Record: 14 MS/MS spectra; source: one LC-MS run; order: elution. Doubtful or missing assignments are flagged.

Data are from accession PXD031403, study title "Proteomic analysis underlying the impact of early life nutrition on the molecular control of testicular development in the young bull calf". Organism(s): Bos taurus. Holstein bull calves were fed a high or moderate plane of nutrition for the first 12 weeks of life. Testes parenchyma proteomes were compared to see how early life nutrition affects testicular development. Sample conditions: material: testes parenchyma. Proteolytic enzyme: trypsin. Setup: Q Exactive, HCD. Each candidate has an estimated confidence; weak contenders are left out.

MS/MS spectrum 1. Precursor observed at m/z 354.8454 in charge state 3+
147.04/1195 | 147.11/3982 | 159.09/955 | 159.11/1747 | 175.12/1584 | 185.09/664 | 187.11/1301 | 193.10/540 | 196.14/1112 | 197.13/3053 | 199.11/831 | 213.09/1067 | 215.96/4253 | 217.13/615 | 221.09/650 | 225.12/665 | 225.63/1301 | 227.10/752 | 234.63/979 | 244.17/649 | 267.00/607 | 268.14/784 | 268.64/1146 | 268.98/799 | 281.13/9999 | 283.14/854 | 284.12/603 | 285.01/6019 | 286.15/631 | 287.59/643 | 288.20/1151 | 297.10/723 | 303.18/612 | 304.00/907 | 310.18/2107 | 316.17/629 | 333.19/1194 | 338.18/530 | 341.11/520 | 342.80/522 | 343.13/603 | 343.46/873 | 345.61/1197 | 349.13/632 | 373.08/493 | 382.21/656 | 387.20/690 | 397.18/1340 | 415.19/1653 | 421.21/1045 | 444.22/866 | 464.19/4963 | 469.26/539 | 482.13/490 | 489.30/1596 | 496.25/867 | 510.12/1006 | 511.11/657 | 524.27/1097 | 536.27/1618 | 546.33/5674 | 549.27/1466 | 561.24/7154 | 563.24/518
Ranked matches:
1) EREVSEWK	fairly high, 95%
Intensity explained: 16%
Bond coverage: 5 of 7
Neutral mass: 1061.514 Da
Interpreted peaks: y1 147.11, b3 415.19, y4 549.27, b3-H2O 397.18, y2 333.19, immonium W 159.09, b4-H2O 496.25, y3-H2O 444.22, b2-H2O 268.14, a3 387.20, b2 286.15, y2-NH3 316.17

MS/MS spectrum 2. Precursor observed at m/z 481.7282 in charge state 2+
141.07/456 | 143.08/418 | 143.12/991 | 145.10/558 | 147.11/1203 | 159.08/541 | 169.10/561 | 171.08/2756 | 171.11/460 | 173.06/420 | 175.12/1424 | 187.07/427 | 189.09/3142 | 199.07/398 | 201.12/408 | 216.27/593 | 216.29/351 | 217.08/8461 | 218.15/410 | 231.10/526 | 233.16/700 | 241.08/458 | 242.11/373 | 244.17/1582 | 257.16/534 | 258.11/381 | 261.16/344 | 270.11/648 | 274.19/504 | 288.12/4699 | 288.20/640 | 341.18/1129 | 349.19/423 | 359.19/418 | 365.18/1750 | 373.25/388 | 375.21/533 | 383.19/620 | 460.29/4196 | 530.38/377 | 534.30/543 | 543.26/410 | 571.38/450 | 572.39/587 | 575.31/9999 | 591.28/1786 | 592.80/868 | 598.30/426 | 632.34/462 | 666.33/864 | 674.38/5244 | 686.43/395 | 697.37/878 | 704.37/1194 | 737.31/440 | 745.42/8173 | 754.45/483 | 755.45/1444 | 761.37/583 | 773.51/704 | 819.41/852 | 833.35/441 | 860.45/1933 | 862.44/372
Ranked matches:
1) EELSEMPK	fairly high, 90%
Intensity explained: 9%
Bond coverage: 5 of 7
Neutral mass: 961.442 Da
Interpreted peaks: y5 591.28, y2 244.17, y1 147.11, y6 704.37, y3 375.21, a2 231.10, b2-H2O 241.08
Likely also present: TDAVDSVVR (2+, m/z 481.25): y1 175.12, b2 217.08, y2 274.19, b3 288.12, y3 373.25, y4 460.29, y5 575.31, y6 674.38, y7 745.42, y8 860.45

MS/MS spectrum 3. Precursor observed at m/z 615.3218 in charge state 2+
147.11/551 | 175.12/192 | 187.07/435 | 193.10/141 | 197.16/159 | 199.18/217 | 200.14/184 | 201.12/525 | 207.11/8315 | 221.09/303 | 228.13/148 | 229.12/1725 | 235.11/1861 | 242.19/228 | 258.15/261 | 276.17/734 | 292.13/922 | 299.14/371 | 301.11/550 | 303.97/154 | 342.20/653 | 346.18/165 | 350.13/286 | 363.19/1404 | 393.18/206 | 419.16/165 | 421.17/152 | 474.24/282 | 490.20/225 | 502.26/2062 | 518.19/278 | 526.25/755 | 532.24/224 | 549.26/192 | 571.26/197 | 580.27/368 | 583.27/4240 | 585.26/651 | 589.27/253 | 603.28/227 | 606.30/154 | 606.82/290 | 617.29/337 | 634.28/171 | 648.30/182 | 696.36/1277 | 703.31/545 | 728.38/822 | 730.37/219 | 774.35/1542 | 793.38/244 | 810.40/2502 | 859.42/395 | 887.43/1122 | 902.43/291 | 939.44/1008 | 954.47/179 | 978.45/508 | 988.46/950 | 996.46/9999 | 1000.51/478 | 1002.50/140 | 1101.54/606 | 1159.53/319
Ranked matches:
1) KLEELDPETR	fairly high, 90%
Intensity explained: 12%
Bond coverage: 8 of 9
Neutral mass: 1228.629 Da
Interpreted peaks: y4 502.26, y8 988.46, b6 728.38, y2 276.17, y9 1101.54, y7 859.42, y5 617.29, b2 242.19, y6 730.37, y1 175.12, b8 954.47
Likely also present: AYGENIGYSEK (2+, m/z 615.79): y1 147.11, b2 235.11, b3 292.13, y3 363.19, b4 421.17, y4 526.25, y5 583.27, b6 648.30, y6 696.36, y7 810.40, y8 939.44, y9 996.46, y10 1159.53

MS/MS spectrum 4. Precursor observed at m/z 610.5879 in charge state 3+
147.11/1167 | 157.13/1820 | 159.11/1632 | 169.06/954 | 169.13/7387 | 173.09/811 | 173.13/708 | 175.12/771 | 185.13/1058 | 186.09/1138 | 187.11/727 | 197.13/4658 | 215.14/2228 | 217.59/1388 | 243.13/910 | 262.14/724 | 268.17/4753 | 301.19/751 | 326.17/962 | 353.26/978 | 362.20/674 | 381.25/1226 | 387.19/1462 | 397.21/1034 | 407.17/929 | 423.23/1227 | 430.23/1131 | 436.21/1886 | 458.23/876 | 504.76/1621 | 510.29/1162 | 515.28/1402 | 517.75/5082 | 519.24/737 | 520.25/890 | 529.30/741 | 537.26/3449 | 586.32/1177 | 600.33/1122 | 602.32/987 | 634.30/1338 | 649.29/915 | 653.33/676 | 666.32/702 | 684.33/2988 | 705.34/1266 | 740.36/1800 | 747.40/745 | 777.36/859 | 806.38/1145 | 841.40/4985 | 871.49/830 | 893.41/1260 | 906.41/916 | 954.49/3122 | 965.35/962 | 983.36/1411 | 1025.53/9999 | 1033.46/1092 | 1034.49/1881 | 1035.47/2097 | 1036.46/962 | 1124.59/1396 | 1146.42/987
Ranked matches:
1) KYGDDSDDSYFTSSSR	fairly high, 90%
Intensity explained: 12%
Bond coverage: 5 of 15
Neutral mass: 1828.742 Da
Interpreted peaks: y5 537.26, y6 684.33, y4 436.21, b9 983.36, b10 1146.42, b9-H2O 965.35, y1 175.12, y6-H2O 666.32

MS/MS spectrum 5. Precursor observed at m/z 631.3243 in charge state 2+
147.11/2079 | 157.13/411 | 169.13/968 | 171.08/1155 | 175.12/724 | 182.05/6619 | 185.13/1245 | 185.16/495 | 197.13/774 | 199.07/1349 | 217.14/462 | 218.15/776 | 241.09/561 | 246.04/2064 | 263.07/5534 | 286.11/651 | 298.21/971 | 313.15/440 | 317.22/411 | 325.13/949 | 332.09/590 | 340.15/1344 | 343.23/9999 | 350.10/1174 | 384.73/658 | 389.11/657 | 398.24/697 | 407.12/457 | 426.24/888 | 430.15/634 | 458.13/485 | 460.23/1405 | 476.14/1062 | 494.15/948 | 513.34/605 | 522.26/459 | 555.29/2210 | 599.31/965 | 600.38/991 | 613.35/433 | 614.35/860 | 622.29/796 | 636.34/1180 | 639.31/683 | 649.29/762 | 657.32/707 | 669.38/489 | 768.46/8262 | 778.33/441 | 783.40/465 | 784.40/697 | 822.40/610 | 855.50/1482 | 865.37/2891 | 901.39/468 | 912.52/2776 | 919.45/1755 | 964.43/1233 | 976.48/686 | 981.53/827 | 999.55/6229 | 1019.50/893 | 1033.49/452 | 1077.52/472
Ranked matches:
1) IALVSEGNSESR	fairly high, 90%
Intensity explained: 10%
Bond coverage: 6 of 11
Neutral mass: 1260.634 Da
Interpreted peaks: y8 865.37, b2 185.13, y9 964.43, b3 298.21, y6 649.29, y1 175.12, y10 1077.52, y7 778.33, b6 613.35, a2 157.13
Likely also present: DM(+15.99)SGSPASGIPVK (2+, m/z 631.31): y1 147.11, b2 263.07, y3 343.23, b3 350.10, b4 407.12, b5 494.15, y5 513.34, y8 768.46, y10 912.52, y11 999.55

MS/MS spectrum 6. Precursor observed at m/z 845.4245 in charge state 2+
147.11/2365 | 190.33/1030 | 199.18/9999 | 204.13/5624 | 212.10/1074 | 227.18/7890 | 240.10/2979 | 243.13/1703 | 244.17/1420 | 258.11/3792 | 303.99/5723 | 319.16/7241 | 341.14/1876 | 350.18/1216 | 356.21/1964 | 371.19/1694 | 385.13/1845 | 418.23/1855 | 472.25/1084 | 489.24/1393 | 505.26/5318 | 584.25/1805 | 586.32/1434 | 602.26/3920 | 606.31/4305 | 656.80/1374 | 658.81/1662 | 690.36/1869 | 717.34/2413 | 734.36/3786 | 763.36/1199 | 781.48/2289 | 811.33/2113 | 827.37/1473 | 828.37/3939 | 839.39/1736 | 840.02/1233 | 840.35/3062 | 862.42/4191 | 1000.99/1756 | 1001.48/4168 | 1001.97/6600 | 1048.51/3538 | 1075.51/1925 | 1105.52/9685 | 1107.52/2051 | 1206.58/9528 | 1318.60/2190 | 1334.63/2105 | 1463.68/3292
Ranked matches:
1) LLEQTGWQQTSVDGK	high, 99%
Intensity explained: 61%
Bond coverage: 13 of 14
Neutral mass: 1688.834 Da
Interpreted peaks: a2 199.18, y10 1105.52, y11 1206.58, b2 227.18, y3 319.16, y2 204.13, y5 505.26, y6 606.31, y8 862.42, internal EQ 258.11, y7 734.36, y9 1048.51, y13 1463.68, internal EQ-H2O 240.10, y7-NH3 717.34, y1 147.11, y12 1334.63, b3 356.21, y4 418.23, internal LE 243.13, internal LEQ 371.19, y12-H2O++ 658.81

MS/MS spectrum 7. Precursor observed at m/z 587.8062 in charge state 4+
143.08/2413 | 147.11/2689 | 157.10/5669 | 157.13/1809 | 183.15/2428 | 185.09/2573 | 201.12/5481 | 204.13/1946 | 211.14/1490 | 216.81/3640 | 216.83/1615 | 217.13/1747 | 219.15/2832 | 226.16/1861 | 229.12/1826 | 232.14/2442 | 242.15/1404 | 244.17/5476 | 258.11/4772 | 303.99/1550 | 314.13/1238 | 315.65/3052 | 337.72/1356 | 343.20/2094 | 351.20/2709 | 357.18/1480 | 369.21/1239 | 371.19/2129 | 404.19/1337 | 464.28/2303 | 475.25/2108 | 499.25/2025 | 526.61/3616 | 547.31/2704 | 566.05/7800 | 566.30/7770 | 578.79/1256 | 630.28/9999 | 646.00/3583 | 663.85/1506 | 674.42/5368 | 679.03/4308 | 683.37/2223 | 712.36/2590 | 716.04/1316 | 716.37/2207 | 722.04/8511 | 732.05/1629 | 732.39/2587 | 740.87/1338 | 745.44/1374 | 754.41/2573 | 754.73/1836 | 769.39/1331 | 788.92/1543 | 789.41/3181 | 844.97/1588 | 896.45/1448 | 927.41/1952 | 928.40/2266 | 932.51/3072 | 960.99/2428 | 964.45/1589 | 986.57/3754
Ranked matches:
1) SPEVLRPFDLQEAEAREHPK	fairly high, 90%
Intensity explained: 33%
Bond coverage: 7 of 19
Neutral mass: 2347.196 Da
Interpreted peaks: y18+++ 722.04, y19++++ 566.05, y19++++ isotope 566.30, a2 157.10, y2 244.17, y17+++ 679.03, y16+++ 646.00, y1 147.11, b2 185.09, y19+++ 754.41, internal LQE 371.19, y2-H2O 226.16, internal DLQ 357.18, y6++ 369.21, b3 314.13

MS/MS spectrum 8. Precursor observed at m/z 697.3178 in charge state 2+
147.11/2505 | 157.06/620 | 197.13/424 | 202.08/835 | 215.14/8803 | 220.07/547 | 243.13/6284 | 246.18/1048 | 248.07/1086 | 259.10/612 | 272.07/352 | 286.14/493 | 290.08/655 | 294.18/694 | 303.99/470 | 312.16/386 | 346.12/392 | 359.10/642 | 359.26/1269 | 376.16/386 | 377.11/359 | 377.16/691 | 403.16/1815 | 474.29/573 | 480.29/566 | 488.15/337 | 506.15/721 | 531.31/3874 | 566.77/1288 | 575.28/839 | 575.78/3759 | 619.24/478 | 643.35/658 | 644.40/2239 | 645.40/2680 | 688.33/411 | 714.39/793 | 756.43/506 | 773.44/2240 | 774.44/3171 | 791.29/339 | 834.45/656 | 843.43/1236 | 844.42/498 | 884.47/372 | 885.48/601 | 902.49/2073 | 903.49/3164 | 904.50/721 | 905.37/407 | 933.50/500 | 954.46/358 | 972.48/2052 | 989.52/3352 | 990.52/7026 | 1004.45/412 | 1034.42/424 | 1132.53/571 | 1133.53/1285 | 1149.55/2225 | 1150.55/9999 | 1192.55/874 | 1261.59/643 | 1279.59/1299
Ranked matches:
1) SNGYEEAYSVFK	fairly high, 90%
Intensity explained: 11%
Bond coverage: 9 of 11
Neutral mass: 1392.621 Da
Interpreted peaks: y1 147.11, y8 972.48, y7 843.43, y10 1192.55, b2 202.08, y6 714.39, y2 294.18, y5 643.35, b3 259.10, y4 480.29, y8-H2O 954.46

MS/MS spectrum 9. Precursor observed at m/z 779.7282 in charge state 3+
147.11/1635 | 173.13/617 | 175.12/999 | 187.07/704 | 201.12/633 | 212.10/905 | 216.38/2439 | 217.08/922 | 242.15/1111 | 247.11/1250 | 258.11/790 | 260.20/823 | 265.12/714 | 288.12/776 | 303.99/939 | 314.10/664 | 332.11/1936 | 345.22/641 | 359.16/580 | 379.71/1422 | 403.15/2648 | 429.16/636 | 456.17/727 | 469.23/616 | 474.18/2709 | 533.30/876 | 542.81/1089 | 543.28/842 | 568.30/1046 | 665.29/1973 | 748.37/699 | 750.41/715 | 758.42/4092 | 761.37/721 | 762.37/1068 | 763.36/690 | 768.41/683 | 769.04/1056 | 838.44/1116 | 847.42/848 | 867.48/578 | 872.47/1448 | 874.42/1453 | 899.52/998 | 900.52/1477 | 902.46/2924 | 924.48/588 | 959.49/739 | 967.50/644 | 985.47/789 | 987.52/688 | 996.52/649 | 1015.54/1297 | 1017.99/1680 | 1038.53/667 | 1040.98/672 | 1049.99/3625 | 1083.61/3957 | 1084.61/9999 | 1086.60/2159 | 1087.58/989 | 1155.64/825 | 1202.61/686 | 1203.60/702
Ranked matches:
1) VPEIEVTVEGPNNSNPQTSAVR	fairly high, 90%
Intensity explained: 15%
Bond coverage: 9 of 21
Neutral mass: 2336.163 Da
Interpreted peaks: y7 758.42, y7++ 379.71, b5 568.30, y1 175.12, y5 533.30, y9 959.49, b7-H2O 750.41, b7 768.41, b9 996.52, y3 345.22, b8 867.48

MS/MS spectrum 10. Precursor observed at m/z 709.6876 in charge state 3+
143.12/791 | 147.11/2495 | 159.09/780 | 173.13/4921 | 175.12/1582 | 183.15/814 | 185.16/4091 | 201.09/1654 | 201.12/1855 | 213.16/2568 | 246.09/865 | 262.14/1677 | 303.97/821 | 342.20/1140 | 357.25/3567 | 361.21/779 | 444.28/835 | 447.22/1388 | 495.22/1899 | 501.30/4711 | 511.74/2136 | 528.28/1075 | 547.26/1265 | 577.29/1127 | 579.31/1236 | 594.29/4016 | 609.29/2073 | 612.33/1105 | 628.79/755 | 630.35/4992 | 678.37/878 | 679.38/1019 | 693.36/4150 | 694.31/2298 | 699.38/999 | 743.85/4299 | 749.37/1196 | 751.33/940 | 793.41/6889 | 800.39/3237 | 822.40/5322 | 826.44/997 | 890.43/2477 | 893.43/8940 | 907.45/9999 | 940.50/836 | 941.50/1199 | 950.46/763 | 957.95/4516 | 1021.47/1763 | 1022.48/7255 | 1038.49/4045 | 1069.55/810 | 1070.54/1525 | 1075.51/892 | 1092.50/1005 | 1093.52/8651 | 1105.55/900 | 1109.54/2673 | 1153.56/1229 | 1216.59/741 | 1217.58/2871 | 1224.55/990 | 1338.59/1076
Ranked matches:
1) LVEWIVMQC(+57.02)GPDVGRPDR	high, 99%
Intensity explained: 24%
Bond coverage: 9 of 17
Neutral mass: 2126.041 Da
Interpreted peaks: y15++ 893.43, y16++ 957.95, y13++ 743.85, a2 185.16, y14++ 800.39, b2 213.16, y12++ 694.31, y1 175.12, b3 342.20, b4 528.28, y6 699.38, immonium W 159.09, y11++ 628.79, b10 1216.59

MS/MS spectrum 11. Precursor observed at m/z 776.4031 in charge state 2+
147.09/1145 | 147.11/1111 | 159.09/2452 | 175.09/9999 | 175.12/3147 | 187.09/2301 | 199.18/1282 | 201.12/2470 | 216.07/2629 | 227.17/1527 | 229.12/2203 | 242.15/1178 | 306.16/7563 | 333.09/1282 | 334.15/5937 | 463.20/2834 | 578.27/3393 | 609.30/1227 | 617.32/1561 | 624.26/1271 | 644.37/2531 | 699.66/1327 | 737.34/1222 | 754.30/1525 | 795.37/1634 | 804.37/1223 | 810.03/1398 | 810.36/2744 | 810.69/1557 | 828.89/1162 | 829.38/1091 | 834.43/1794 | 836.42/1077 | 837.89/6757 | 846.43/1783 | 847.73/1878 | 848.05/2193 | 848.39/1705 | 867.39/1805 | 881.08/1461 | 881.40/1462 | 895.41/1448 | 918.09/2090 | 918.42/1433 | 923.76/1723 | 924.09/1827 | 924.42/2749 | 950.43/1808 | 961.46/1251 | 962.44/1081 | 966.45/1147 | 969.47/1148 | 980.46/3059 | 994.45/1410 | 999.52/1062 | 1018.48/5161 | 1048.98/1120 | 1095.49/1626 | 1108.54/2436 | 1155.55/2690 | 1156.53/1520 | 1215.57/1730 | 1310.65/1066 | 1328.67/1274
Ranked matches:
1) QLLEVELYPEYR	very low, 20%
2) QILEVELYPEYR	very low, 20%
The I/L forms fit the peaks equally well.
Neutral mass: 1550.792 Da
Interpreted peaks, taking the likeliest candidate: y1 175.12, b2 242.15, y7 969.47, y10 1310.65

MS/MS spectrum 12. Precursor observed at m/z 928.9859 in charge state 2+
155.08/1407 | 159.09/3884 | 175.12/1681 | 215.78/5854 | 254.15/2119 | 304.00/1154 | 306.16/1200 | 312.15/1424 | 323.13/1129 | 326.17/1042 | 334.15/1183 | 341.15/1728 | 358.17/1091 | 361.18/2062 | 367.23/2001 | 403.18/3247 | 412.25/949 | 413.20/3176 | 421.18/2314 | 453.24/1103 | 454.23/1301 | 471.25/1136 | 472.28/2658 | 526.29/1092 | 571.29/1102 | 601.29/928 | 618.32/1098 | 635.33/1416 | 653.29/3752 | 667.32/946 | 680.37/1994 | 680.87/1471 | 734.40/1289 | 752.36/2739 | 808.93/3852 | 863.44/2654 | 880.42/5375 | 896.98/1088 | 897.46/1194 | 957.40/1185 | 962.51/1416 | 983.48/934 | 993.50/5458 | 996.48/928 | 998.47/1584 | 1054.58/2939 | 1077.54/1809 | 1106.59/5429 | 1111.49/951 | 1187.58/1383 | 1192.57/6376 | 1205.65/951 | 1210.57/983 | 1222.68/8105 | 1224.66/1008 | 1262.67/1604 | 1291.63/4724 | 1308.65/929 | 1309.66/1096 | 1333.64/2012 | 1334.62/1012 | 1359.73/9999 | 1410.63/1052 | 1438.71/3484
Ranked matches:
1) LSGVMM(+15.99)PAPIQDLEALR	low, 40%
2) LSGVM(+15.99)MPAPIQDLEALR	very low, 15%
These differ only in where the modification sits.
Neutral mass: 1855.957 Da
Interpreted peaks, taking the likeliest candidate: y11 1222.68, y9 1054.58, y16-H2O++ 863.44, y1 175.12, y4-NH3 471.25, b6-CH4SO 571.29, prec-CH4SO++ 896.98, y11-NH3 1205.65

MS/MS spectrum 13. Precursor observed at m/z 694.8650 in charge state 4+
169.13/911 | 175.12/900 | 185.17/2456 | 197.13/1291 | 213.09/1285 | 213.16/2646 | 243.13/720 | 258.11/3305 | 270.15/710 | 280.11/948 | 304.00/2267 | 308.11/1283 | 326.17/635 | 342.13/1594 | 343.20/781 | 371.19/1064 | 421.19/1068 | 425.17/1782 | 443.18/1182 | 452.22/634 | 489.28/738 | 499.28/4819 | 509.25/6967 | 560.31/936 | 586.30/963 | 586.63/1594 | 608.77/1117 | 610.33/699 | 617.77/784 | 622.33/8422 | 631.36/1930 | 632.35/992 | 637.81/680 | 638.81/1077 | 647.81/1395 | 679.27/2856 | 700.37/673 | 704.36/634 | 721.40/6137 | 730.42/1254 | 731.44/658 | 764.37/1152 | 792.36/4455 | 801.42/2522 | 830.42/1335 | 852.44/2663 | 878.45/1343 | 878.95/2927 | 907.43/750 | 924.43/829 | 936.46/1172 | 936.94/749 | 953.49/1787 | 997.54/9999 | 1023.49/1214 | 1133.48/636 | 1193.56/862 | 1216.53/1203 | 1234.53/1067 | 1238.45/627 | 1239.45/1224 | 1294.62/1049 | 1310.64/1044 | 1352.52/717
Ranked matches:
1) GAEIVADTFRDFAVSTVPVTSTSHLR	fairly high, 90%
Intensity explained: 22%
Bond coverage: 7 of 25
Neutral mass: 2775.431 Da
Interpreted peaks: y9 997.54, y9++ 499.28, b3 258.11, y7 801.42, b24+++ 830.42, b4 371.19, y1 175.12, a4 343.20, y6 700.37

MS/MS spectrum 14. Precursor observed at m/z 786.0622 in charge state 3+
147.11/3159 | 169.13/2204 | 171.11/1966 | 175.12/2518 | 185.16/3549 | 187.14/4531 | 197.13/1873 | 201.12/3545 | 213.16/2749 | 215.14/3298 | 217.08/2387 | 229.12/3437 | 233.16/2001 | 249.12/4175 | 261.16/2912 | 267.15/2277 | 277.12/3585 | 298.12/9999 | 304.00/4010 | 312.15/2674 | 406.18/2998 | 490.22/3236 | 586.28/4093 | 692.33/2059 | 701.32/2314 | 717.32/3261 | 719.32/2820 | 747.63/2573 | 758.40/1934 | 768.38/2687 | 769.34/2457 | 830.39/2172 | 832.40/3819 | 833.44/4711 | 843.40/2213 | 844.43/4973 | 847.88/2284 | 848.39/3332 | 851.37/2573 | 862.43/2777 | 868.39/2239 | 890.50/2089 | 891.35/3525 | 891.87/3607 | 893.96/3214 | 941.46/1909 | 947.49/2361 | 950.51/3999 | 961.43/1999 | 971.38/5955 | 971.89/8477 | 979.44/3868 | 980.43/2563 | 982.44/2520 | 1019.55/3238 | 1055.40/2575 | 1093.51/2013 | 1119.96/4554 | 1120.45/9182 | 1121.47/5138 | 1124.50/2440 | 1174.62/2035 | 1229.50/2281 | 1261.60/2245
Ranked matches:
1) GHLESMNVNLNQEDLNLLFR	fairly high, 90%
Intensity explained: 9%
Bond coverage: 7 of 19
Neutral mass: 2355.165 Da
Interpreted peaks: y8 1019.55, b8-NH3 851.37, b9 982.44, y1 175.12, b7 769.34, b15++ 847.88, b8 868.39, y7 890.50